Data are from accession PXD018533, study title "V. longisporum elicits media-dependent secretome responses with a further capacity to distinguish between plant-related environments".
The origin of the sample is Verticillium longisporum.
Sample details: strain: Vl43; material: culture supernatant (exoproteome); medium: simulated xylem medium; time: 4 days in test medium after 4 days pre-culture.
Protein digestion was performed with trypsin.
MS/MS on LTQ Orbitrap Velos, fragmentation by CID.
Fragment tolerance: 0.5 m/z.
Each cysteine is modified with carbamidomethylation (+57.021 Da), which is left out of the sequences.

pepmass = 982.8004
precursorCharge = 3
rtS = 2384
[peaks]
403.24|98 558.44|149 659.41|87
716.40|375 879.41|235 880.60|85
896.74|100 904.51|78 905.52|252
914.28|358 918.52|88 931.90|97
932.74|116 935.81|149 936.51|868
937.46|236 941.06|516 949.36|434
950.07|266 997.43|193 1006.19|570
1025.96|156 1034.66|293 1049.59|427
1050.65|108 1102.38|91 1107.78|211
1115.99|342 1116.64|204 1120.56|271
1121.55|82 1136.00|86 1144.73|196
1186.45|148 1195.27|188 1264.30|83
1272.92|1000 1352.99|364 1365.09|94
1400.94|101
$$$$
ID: NQCPPFAHSGGPYGENLAIGYGTPTAAAK
Certainty: strong
Monoisotopic mass: 2945.3766 Da; Share of listed intensity explained: 75%; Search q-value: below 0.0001; Neutral mass: 2945.379 Da
Explained peaks:
  558.44 y6
  659.41 y7
  716.40 y8
  879.41 y9
  936.51 y10
  1049.59 y11
  1120.56 y12
  1102.38 y23 2+
  1272.92 y26 2+
  1352.99 y27 2+
  403.24 b3
  914.28 b17 2+
  949.36 b18 2+
  1006.19 b19 2+
  1034.66 b20 2+
  1115.99 b21 2+
  1144.73 b22 2+
  1195.27 b23 2+
  1365.09 b27 2+
  1400.94 b28 2+
  918.52 y10-H2O
  1025.96 b20-NH3 2+ or b20-H2O 2+
  1136.00 b22-NH3 2+ or b22-H2O 2+
  880.60 y9 M+1
  937.46 y10 M+1
  1050.65 y11 M+1
  1121.55 y12 M+1